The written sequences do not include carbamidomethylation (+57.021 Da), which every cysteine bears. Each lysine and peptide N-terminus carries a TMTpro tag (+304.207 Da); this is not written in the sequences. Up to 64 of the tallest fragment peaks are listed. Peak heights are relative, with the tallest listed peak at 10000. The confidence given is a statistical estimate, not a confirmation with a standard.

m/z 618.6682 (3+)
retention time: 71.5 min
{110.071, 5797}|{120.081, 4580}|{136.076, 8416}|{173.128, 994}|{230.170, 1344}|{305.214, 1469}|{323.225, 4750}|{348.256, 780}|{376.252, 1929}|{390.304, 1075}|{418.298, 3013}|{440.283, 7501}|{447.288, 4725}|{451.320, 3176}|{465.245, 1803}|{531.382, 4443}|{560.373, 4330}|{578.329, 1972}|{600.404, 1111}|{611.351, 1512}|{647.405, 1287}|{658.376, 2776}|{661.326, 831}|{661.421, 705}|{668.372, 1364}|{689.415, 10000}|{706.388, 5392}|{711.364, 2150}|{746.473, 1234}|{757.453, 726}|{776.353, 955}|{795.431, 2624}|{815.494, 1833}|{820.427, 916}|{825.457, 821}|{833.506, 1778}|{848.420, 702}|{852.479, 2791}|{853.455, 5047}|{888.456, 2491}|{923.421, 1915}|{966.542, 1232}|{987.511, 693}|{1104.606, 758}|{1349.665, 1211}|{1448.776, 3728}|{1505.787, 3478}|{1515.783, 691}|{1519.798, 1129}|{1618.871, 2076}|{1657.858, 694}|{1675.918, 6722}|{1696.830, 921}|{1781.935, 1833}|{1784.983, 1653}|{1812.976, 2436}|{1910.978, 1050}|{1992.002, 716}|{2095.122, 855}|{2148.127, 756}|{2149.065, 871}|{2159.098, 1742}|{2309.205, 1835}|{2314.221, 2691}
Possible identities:
#1 CIQFIYGGCK: 99%
PTMs: only the fixed ones
Error: +0.1 ppm
Cleavages seen: 8 of 9
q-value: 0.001
Identified fragments: 451.320 y1, 611.351 y2, 668.372 y3, 888.456 y5, 465.245 b1, 578.329 b2, 706.388 b3, 853.455 b4, 966.542 b5, 825.457 a4, 120.081 imm. F, 136.076 imm. Y, 305.214 tag ion

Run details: The sample was prepared from Rattus norvegicus. Protease for the digest: trypsin. Spectra were acquired on Q Exactive HF.